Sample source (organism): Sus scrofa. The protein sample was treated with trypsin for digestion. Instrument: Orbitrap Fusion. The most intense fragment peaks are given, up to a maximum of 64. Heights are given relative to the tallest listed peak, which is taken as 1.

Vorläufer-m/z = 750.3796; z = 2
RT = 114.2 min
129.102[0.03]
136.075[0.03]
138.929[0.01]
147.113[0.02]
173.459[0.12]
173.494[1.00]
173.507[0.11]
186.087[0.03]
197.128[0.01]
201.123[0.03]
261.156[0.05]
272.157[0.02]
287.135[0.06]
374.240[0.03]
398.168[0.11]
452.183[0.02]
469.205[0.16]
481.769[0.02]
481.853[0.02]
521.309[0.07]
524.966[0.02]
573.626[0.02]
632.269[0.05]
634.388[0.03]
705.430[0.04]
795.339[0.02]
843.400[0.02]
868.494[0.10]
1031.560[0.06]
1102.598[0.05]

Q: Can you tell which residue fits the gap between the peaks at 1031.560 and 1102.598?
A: The peaks are 71.038 apart, matching alanine (A) with residue mass 71.037.

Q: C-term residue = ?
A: Lysine (K).

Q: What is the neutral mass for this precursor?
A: By the relation M = (m/z − 1.00728) × 2, M is 1498.745 Da.

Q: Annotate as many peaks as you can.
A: y1 +K (147.113) | y2 +N (261.156) | y3 +L (374.240) | y4 +F (521.309) | y5 +I (634.388) | y6 +A (705.430) | y7 +Y (868.494) | y8 +Y (1031.560) | y9 +A (1102.598) | b4 (398.168) | b5 +A (469.205) | b6 +Y (632.269) | b7 +Y (795.339) | y1-18 (129.102) | b5-17 (452.183) | int(TGQ) (287.135) | Y immonium (136.075)

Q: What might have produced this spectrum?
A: [Gln->pyro-Glu]-QTGQAYYAIFLNK (confident)